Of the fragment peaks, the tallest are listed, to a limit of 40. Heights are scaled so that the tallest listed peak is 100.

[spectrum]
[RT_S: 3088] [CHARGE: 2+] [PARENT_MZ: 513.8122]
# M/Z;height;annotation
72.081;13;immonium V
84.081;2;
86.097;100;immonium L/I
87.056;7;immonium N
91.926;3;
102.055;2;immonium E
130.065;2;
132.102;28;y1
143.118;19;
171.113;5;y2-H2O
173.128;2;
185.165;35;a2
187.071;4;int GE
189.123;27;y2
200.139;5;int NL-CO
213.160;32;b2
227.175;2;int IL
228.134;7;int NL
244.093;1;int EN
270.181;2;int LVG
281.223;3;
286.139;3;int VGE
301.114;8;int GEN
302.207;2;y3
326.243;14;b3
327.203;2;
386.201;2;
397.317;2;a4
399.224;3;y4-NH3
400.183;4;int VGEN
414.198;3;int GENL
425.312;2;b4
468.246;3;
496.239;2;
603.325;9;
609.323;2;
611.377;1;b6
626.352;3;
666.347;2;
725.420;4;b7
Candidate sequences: {"VILVGENLGL": "high, 99%"}
PTMs: none
Formula: C47H83N11O14
Calculated mass: 1025.6121 Da
Share of listed intensity explained: 85%
Bond coverage: 7 of 9
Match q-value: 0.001
Protein: LUD domain-containing protein (Cthe_0762, A3DDG8)
Protein positions: 208-217

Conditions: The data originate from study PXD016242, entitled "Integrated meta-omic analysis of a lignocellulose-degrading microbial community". Experimental condition: organism: SEM1b microbial consortium (Ruminiclostridium thermocellum, Coprothermobacter proteolyticus, Methanothermobacter thermautotrophicus and others); material: cells from culture; medium: spruce cellulose medium; time: 13 h. Proteins were proteolysed with trypsin. The peptide ions were fragmented by HCD; the mass spectrometer was Q Exactive.